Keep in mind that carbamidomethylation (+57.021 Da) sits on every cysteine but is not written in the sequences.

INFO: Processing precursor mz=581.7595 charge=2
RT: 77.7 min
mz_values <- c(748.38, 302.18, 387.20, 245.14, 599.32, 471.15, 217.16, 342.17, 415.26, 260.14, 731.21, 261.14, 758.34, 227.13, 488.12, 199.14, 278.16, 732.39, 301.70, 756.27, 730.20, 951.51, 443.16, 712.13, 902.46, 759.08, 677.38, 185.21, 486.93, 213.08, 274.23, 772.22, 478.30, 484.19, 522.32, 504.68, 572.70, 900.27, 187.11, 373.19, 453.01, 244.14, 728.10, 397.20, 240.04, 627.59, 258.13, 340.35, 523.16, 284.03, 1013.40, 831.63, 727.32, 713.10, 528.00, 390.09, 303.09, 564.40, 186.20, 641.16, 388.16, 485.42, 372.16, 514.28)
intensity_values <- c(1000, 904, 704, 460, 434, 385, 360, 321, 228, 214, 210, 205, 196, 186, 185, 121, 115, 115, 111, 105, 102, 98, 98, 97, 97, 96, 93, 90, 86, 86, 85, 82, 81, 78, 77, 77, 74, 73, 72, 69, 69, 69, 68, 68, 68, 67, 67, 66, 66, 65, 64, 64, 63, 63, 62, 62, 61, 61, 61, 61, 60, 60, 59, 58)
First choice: IMGIPEDEQM [0.99]
Calculated mass: 1161.5046 Da | Intensity explained: 52% | Bonds covered: 7 of 9 | Protein match: Myosin-9 (Myh9, Q8VDD5) | Species: Mus musculus | Measured neutral mass: 1161.504 Da | Order not fixed by the main ion series: I1-M2, P5-E6
Annotated peaks:
278.16 → y2
522.32 → y4
748.38 → y6
245.14 → b2
302.18 → b3
415.26 → b4
756.27 → b7
1013.40 → b9
260.14 → y2-H2O
390.09 → y3-NH3
730.20 → y6-H2O
731.21 → y6-NH3
227.13 → b2-H2O
397.20 → b4-H2O
217.16 → a2
274.23 → a3
387.20 → a4
732.39 → y6-NH3+i

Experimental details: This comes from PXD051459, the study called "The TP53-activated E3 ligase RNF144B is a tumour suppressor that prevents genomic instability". organism=Mus musculus. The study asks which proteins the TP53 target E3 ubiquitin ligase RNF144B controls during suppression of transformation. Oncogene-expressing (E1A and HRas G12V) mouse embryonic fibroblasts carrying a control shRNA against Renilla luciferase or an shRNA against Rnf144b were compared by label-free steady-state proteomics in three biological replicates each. Conditions of this sample: material: oncogene-expressing (E1A, HRas G12V) mouse embryonic fibroblasts; genotype: control shRNA (Renilla); medium: DMEM with 10% FBS. Protease for the digest: trypsin. Tandem mass spectra were obtained on Orbitrap Eclipse by means of HCD fragmentation. Fragment m/z values are accurate only to about 0.5.